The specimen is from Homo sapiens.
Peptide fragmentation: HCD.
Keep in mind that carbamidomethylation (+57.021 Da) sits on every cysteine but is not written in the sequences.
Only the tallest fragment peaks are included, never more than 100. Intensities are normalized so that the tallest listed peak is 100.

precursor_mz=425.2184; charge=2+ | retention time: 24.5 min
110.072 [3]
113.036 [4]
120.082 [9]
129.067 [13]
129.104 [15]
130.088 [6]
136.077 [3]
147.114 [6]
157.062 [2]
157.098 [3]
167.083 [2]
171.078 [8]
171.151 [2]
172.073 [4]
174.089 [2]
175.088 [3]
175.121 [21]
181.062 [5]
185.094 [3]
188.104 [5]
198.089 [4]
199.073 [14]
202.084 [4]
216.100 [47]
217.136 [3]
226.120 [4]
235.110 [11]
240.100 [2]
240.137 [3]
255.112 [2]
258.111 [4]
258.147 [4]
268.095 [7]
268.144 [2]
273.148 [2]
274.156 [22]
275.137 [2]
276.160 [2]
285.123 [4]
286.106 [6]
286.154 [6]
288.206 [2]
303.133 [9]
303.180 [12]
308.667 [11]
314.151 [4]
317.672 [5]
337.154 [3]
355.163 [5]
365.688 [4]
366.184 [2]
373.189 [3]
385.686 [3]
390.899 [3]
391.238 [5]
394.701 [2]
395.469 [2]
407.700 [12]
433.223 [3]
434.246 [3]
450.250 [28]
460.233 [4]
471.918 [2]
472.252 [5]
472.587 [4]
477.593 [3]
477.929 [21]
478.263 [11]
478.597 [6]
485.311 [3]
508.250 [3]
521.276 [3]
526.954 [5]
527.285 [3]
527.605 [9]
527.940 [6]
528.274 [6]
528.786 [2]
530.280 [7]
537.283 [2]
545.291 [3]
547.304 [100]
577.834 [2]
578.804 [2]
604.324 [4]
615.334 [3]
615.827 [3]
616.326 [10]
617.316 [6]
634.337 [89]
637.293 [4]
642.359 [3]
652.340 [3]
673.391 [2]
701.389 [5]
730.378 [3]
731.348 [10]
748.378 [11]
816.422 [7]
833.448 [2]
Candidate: TNSPFQR
Confidence: 0.99
Could also be: n/a
Modifications: none
Calculated mass: 848.4141 Da
Mass error: +9.6 ppm
Share of listed intensity explained: 60%
Precursor neutral mass: 848.422 Da
Assigned peaks: 120.082 imm. F; 157.098 internal SP-CO; 167.083 internal SP-H2O; 174.089 internal NS-CO; 175.121 y1; 185.094 internal SP; 188.104 a2; 198.089 b2-H2O; 199.073 b2-NH3; 202.084 internal NS; 216.100 b2; 274.156 y4++; 275.137 a3; 285.123 b3-H2O; 286.106 b3-NH3; 286.154 y2-NH3; 303.133 b3; 303.180 y2; 308.667 y5-H2O++; 317.672 y5++; 365.688 y6-H2O++; 366.184 y6-NH3++; 373.189 internal PFQ; 433.223 y3-NH3; 450.250 y3; 530.280 y4-NH3; 547.304 y4; 616.326 y5-H2O; 617.316 y5-NH3; 634.337 y5; 731.348 y6-NH3; 748.378 y6